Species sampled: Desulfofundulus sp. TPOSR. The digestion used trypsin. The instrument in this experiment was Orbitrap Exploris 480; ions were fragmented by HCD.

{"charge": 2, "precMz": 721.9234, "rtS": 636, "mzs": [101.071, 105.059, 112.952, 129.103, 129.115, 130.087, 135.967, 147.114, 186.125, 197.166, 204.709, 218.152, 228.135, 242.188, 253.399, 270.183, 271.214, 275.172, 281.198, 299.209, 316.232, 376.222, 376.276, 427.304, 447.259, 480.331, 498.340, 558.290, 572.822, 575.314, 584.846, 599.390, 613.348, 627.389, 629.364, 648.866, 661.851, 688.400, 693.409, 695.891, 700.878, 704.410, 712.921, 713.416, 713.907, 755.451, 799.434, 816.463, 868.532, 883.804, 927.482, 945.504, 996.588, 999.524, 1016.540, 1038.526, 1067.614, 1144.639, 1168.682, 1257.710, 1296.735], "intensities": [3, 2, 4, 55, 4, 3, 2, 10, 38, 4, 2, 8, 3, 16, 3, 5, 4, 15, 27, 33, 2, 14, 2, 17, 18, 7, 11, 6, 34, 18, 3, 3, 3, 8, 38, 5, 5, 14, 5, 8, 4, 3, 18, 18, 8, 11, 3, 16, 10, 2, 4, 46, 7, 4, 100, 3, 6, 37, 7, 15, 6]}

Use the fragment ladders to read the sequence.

Converting the precursor at m/z 721.9234 (2+) to neutral mass gives 1441.832 Da.

y ions: C-terminus first, starting mass water plus a proton (19.018):
y1 147.114: +128.096 = K
y2 218.152: +71.038 = A
y3 275.172: +57.020 = G
y4 376.222: +101.050 = T
y5 447.259: +71.037 = A
y6 575.314: +128.055 = Q
y7 688.400: +113.086 = L/I
y8 816.463: +128.063 = Q
y9 945.504: +129.041 = E
y10 1016.540: +71.036 = A
y11 1144.639: +128.099 = K
y12 1257.710: +113.071 = L/I
Final y -> MH+: 185.13 = a gap consistent with G + K

From a start of one proton (1.007), the b ions read from the N-terminal end:
b2 186.125: +185.118 = a gap consistent with G + K
b3 299.209: +113.084 = L/I
b4 427.304: +128.095 = K
b5 498.340: +71.036 = A
b6 627.389: +129.049 = E
b7 755.451: +128.062 = Q
b8 868.532: +113.081 = L/I
b9 996.588: +128.056 = Q
b10 1067.614: +71.026 = A
b? 1296.735: +229.121 = a gap consistent with Q + T
Final b -> MH+ less water: 128.09 = K

Sequence with mass gaps: [185.118 Da]LKAEQLQATGAK. Any L could be I.

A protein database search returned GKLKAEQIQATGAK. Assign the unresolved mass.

185.118 = GK (calculated 185.116)
Its calculated mass is 1441.825 Da, and the precursor gives 1441.832.

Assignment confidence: 99%
Ion assignments:
- y10, 1016.540
- y1-H2O, 129.103
- y9, 945.504
- b2, 186.125
- y12^2+, 629.364
- y11, 1144.639
- y11^2+, 572.822
- b3, 299.209
- b3-H2O, 281.198
- parent-NH3^2+, 713.416
- parent-H2O^2+, 712.921
- y5, 447.259
- y6, 575.314
- b4, 427.304
- y8, 816.463
- internal-KL, 242.188
- y3, 275.172
- y12, 1257.710
- y7, 688.400
- y4, 376.222
- b7, 755.451
- b5, 498.340
- b8, 868.532
- y1, 147.114
- b6, 627.389
- y2, 218.152
- b5-H2O, 480.331
- b11, 1168.682
- b9, 996.588
- b10, 1067.614
- y6-NH3, 558.290
- b13, 1296.735
- b13^2+, 648.866
- y13^2+, 693.409
- a3, 271.214
- y9-H2O, 927.482
- y10-NH3, 999.524
- immonium Q, 101.071
- b11^2+, 584.846
- y1-NH3, 130.087
- b12^2+, 613.348
- a6, 599.390
- y8-NH3, 799.434